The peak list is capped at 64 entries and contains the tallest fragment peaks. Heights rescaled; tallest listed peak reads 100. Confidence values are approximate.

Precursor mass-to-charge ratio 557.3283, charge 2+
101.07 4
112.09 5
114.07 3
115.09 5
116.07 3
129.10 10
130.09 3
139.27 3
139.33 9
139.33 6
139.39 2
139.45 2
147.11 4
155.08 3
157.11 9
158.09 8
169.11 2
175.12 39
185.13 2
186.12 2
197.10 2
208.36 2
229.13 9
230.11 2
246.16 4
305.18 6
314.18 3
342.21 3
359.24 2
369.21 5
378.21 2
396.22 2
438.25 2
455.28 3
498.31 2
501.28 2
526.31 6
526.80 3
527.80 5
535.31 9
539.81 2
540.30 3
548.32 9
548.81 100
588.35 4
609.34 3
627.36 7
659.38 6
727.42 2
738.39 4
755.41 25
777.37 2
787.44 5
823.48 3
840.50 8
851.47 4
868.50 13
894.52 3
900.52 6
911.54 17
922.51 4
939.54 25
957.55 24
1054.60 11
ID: RGLQATQLAR
How sure: very high, 99%
Alternatives: none close
Formula: C46H84N18O14; Intensity explained: 79%; Bond coverage: 9 of 9; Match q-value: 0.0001; Observed mass: 1112.642 Da; Residues the ladder does not order: none
Ions assigned:
175.12: y1
246.16: y2
359.24: y3
588.35: y5
659.38: y6
787.44: y7
900.52: y8
957.55: y9
455.28: b4
526.31: b5
627.36: b6
314.18: b6++
755.41: b7
378.21: b7++
868.50: b8
939.54: b9
157.11: y1-H2O
158.09: y1-NH3
229.13: y2-NH3
342.21: y3-NH3
197.10: b2-NH3
438.25: b4-NH3
609.34: b6-H2O
305.18: b6-H2O++
738.39: b7-NH3
369.21: b7-H2O++
851.47: b8-NH3
922.51: b9-NH3
498.31: a5
727.42: a7
840.50: a8
911.54: a9
548.32: prec-H2O++
548.81: prec-NH3++
185.13: int LA
230.11: int TQ
101.07: Q immonium
112.09: R-NH3 immonium

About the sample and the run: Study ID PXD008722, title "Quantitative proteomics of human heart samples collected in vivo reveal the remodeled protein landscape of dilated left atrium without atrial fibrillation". The sample analysed here came from Homo sapiens. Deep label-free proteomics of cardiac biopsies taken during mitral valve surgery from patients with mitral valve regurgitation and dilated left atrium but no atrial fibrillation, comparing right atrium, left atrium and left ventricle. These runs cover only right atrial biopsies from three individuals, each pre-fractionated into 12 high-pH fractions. Sample details: material: right atrium biopsy; clinical group: mitral valve regurgitation; fraction: 10. The enzyme used for digestion was trypsin. Instrument used: Q Exactive. Fragmentation used: HCD.